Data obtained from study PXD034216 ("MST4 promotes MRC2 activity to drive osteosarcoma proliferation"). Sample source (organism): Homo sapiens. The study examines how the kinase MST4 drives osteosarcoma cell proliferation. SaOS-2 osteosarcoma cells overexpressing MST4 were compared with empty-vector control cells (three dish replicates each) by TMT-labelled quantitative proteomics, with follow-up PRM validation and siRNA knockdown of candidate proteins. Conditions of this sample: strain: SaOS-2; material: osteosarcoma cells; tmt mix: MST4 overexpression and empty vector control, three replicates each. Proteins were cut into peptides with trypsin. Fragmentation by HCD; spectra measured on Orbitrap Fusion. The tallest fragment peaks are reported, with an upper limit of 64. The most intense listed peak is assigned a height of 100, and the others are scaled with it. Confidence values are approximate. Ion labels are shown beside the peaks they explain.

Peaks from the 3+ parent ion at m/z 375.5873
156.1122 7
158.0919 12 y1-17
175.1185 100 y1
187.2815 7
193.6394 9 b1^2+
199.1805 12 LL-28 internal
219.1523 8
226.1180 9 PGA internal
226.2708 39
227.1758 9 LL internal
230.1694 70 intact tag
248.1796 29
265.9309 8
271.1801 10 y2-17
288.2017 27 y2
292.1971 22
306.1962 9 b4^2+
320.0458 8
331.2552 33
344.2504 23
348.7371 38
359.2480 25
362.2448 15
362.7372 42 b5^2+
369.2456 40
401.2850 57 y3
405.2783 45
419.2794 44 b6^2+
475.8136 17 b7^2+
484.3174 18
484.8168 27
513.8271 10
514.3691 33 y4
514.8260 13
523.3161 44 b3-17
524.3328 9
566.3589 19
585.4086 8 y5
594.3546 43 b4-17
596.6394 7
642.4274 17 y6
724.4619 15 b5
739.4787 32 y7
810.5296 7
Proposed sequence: [TMT6plex]-RPGALLLR (prob. 99%)
Modified residues: a TMT 6/10/11-plex tag on the N-terminus; Elemental formula: C48[13C]4H94N15[15N]O11; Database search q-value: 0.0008; Protein match: Tapasin (TAPBP, O15533); Observed mass: 1123.740 Da; Residues whose order the peaks leave open: none